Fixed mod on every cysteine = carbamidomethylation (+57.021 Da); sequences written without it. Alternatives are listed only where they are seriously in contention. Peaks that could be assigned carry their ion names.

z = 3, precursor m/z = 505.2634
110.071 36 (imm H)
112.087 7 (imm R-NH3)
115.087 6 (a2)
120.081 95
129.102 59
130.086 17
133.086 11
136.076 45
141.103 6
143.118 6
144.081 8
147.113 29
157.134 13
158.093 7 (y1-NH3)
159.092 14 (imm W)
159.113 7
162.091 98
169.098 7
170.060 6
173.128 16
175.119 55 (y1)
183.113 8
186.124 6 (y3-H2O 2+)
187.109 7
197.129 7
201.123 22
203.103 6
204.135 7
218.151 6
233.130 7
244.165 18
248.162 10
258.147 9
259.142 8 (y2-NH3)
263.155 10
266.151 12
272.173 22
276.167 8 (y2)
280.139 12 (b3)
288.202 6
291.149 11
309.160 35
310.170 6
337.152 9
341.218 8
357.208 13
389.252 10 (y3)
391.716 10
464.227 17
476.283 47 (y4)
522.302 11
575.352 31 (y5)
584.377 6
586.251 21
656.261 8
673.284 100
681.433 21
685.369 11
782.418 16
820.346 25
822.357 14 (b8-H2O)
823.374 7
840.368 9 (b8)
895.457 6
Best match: AAHWTEGSVVSLTR
Probability correct: 0.99
Modified residues: none
Chemical formula: C66H104N20O21
Precursor error: -0.1 ppm
Intensity explained: 23%
Bond coverage: 7 of 13
Protein: Four-jointed box protein 1 (FJX1, Q86VR8)
Protein positions: 231-244
Measured neutral mass: 1512.768 Da

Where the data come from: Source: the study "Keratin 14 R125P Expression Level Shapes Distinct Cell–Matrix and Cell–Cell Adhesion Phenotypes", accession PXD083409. Sample: Homo sapiens. Experimental condition: material: integrin adhesion complexes from keratinocytes; time: 72 h culture; extract: DTBP-crosslinked integrin adhesion complex isolation, in-gel trypsin digestion. The protein sample was treated with trypsin for digestion. Analysis was carried out on Q Exactive HF.